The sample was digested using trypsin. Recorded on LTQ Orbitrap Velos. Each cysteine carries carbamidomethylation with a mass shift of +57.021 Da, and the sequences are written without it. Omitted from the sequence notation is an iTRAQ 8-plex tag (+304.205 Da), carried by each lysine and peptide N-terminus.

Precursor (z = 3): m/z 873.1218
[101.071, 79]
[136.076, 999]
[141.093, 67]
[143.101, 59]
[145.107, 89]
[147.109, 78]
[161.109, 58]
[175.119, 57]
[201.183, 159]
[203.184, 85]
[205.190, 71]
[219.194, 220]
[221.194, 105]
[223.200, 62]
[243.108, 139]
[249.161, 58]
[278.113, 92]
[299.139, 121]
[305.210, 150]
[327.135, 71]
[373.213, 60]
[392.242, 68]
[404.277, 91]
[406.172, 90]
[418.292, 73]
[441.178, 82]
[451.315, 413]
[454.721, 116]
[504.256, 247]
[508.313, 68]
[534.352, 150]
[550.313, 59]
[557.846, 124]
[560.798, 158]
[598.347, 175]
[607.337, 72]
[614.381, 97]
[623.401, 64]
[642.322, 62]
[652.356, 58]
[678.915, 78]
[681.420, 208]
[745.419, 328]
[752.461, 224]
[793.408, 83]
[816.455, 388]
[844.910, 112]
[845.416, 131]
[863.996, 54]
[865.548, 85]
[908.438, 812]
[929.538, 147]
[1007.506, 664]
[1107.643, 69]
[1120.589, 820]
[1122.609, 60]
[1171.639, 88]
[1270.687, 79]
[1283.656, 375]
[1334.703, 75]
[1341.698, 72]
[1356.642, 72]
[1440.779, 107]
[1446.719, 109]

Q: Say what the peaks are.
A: 451.315 (y1 +K); 598.347 (y2 +M(+15.99)); 745.419 (y3 +F); 373.213 (y3^2); 816.455 (y4 +A); 929.538 (y5 +L); 1171.639 (y7 +NQ); 1334.703 (y8 +Y); 392.242 (b1 +S); 550.313 (b3 +GT); 607.337 (b4 +G); 793.408 (b5 +W); 908.438 (b6 +D); 1007.506 (b7 +V); 1120.589 (b8 +L); 1283.656 (b9 +Y); 1446.719 (b10 +Y); 534.352 (y2-64); 681.420 (y3-64); 752.461 (y4-64); 1107.643 (y7-64); 243.108 (internal-NQ); 278.113 (internal-YN); 299.139 (internal-YY-28); 327.135 (internal-YY); 406.172 (internal-YNQ); 441.178 (internal-YYN); 101.071 (immonium Q); 136.076 (immonium Y); 305.210 (tag ion)

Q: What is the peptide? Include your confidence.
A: SGTGWDVLYYNQLAFM(+15.99)K (0.99)